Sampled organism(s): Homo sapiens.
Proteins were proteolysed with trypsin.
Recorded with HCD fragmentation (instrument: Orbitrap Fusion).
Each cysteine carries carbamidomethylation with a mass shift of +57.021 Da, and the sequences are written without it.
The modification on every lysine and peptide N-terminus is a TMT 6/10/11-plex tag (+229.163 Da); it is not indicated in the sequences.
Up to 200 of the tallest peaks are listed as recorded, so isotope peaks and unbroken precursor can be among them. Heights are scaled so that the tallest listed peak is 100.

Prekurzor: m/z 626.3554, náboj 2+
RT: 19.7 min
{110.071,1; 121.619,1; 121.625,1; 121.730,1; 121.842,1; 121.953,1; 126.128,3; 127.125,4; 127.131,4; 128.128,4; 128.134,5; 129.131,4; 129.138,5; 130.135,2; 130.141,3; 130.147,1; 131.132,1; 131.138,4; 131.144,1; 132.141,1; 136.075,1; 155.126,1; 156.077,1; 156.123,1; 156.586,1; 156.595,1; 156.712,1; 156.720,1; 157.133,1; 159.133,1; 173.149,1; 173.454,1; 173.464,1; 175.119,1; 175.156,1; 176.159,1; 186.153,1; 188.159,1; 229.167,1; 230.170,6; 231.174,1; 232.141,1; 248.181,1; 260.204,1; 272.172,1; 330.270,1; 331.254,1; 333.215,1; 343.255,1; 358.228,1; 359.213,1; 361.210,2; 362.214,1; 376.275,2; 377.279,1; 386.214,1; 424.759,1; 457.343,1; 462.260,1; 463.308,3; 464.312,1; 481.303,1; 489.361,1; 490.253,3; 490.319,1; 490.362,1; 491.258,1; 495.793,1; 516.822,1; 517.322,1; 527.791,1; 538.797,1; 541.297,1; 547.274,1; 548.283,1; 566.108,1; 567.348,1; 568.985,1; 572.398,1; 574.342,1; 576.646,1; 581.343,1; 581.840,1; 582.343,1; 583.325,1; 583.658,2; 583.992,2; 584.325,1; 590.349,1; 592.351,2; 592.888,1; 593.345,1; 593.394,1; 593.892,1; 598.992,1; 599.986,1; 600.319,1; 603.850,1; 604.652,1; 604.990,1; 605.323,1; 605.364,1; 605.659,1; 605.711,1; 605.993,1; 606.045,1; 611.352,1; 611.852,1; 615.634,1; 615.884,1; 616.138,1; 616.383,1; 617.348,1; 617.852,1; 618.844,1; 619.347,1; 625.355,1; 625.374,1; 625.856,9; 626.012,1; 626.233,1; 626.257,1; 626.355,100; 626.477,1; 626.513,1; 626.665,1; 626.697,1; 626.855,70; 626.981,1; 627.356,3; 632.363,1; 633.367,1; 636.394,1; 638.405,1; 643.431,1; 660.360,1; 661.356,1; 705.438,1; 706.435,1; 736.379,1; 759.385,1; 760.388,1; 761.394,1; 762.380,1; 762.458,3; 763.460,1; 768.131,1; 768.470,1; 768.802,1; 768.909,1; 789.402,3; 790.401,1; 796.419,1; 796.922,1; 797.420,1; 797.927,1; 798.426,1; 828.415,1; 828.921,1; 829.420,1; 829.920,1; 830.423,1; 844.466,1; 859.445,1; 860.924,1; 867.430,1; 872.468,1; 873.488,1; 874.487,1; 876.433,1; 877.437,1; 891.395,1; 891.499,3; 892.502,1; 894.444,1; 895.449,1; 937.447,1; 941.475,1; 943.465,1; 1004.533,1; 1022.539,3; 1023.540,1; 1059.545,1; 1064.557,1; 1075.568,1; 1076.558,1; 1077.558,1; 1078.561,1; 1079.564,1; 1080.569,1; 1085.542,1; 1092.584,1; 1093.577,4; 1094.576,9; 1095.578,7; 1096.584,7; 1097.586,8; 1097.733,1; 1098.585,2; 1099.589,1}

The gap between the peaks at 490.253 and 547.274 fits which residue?
It works out to 57.021, which fits glycine (G) (residue mass 57.021).

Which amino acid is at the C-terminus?
Lysine, K.

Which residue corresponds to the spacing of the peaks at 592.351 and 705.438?
The gap amounts to 113.087; the matching residue is leucine or isoleucine (L/I) at residue mass 113.084.

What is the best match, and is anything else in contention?
MEGLESK, confident, 99%

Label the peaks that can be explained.
- 126.128: reporter ion
- 127.125: reporter ion
- 127.131: reporter ion
- 128.128: reporter ion
- 128.134: reporter ion
- 129.131: reporter ion
- 129.138: reporter ion
- 130.135: reporter ion
- 130.141: reporter ion
- 130.147: reporter ion
- 131.132: reporter ion
- 131.138: reporter ion
- 131.144: reporter ion
- 132.141: reporter ion 13C
- 230.170: whole tag
- 231.174: whole tag 13C
- 333.215: a1
- 361.210: b1
- 362.214: b1 13C
- 376.275: y1
- 377.279: y1 13C
- 462.260: a2
- 463.308: y2
- 464.312: y2 13C
- 490.253: b2
- 491.258: b2 13C
- 547.274: b3
- 548.283: b3 13C
- 574.342: y3-H2O
- 592.351: y3
- 617.348: prec-H2O^2+
- 617.852: prec-H2O^2+ 13C
- 626.355: prec^2+
- 632.363: a4
- 633.367: a4 13C
- 660.360: b4
- 705.438: y4
- 706.435: y4 13C
- 762.458: y5
- 763.460: y5 13C
- 789.402: b5
- 790.401: b5 13C
- 873.488: y6-H2O
- 874.487: y6-H2O 13C
- 876.433: b6
- 877.437: b6 13C
- 891.499: y6
- 892.502: y6 13C

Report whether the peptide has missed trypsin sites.
Zero missed sites.

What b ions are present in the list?
b1, b2, b3, b4, b5 and b6.

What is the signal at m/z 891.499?
The ion at m/z 891.499 is y6, corresponding to the last 6 residues (EGLESK), charge 1+.